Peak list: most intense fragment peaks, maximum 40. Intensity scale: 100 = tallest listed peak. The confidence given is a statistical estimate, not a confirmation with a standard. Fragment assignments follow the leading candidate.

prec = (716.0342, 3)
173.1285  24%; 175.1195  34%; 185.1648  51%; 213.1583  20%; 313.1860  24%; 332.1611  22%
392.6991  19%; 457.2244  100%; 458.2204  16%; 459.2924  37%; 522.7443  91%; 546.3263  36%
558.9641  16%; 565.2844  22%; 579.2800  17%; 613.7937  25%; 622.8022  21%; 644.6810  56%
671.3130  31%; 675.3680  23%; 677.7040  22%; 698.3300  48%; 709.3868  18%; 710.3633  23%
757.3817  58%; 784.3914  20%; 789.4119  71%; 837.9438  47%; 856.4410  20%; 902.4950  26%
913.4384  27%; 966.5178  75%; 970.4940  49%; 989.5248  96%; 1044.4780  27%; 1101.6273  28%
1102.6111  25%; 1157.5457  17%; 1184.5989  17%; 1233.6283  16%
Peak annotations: int(PSK) (313.1860), int(MIS) (332.1611), b6++ (392.6991), b7++ (457.2244), y4 (459.2924), b8++ (522.7443), y5 (546.3263), b9++ (579.2800), b10-H2O++ (613.7937), b10++ (622.8022), b5 (671.3130), y6 (675.3680), precursor-NH3+++ (710.3633), b6 (784.3914), y7 (789.4119), y8 (902.4950), b7 (913.4384), y9 (989.5248), b8 (1044.4780), y10 (1102.6111)
Likeliest peptide: (+42.01)-SFKEHLEMISLNESPSKK
Confidence in the match: 0.99
Calculated monoisotopic mass: 2145.0776 Da
Intensity explained: 54%
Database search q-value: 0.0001
Protein match: Myofilin (PSYICH_LOCUS15409, A0A9P0D7X3)
Precursor neutral mass: 2145.081 Da
Order not shown by the fragments: S1-H5, P15-K18

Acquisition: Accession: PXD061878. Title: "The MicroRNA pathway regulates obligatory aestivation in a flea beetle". Source organism: Psylliodes chrysocephalus. The study asks whether the microRNA pathway regulates obligatory summer dormancy (aestivation) in the cabbage stem flea beetle. Female adults fed dsRNA against Dicer-1 and Drosha, or control dsRNA against GFP, were sampled before aestivation (5 days) and during aestivation (15 days), with controls also at 30 days. Whole-body proteomes were compared by label-free quantification. Sample conditions: material: whole body, adult females (pool of 4). Digested with trypsin. Note that the data were acquired on Q Exactive with HCD fragmentation.